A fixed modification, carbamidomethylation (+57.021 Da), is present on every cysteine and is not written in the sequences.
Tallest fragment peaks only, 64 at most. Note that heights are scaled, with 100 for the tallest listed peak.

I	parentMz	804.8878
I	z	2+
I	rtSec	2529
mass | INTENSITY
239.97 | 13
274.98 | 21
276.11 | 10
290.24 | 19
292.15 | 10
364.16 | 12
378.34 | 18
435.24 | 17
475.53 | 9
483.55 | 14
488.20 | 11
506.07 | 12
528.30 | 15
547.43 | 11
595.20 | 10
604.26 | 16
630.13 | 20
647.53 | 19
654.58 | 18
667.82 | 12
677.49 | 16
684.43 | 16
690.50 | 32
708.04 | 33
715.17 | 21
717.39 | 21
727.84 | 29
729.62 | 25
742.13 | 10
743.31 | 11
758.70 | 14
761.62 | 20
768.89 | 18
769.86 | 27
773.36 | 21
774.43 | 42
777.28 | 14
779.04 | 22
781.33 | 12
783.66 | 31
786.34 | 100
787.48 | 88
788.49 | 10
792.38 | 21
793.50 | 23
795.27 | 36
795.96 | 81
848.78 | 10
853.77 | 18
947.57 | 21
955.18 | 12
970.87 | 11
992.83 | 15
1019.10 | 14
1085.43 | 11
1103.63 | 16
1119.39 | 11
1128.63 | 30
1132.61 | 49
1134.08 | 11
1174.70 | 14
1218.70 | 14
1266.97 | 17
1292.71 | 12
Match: FSVTAPSGANTVLCAN
Probability correct: 45%
Peak labels: 364.16 y3 +CAN, 677.49 y6 +TVL, 1103.63 y11, 1174.70 y12 +A, 435.24 b4, 506.07 b5 +A, 690.50 b7 +PS, 1132.61 b12, 773.36 y7-H2O, 774.43 y7-NH3, 488.20 b5-H2O, 795.96 precursor-H2O^2

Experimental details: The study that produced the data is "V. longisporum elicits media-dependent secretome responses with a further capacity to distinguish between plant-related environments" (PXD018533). The specimen is from Verticillium longisporum. Experimental condition: strain: Vl43; material: culture supernatant (exoproteome); medium: simulated xylem medium; time: 4 days in test medium after 4 days pre-culture. Cleavage enzyme: trypsin. These are CID spectra acquired on LTQ Orbitrap Velos. Fragment tolerance: 0.5 m/z.